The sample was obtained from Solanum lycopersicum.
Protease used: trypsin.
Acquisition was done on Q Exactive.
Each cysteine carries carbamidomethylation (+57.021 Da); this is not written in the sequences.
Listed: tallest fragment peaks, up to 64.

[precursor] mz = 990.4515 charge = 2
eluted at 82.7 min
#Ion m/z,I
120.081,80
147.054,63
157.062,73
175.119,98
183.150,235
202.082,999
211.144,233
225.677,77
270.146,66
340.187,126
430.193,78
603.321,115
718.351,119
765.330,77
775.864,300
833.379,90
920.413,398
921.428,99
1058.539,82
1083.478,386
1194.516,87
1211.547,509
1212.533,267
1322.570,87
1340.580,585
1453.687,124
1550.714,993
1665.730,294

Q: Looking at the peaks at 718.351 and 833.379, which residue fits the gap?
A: Difference 115.028, in line with aspartate (D) (residue mass 115.027).

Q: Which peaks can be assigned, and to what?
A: [(175.119, "y1"), (603.321, "y4"), (718.351, "y5"), (833.379, "y6"), (920.413, "y7"), (1083.478, "y8"), (1211.547, "y9"), (1340.580, "y10"), (1550.714, "y12"), (775.864, "y12 2+"), (1665.730, "y13"), (202.082, "b2"), (430.193, "b4"), (1194.516, "y9-NH3"), (1322.570, "y10-H2O"), (183.150, "internal PL-CO"), (211.144, "internal PL"), (340.187, "internal PLE")]

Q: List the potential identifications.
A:
#1 SNIDPLEQYSDDEIWR, 99%

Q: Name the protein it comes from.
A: ABC-type xenobiotic transporter (ABCC1, A0A3Q7EHP1), residues 1349 to 1364.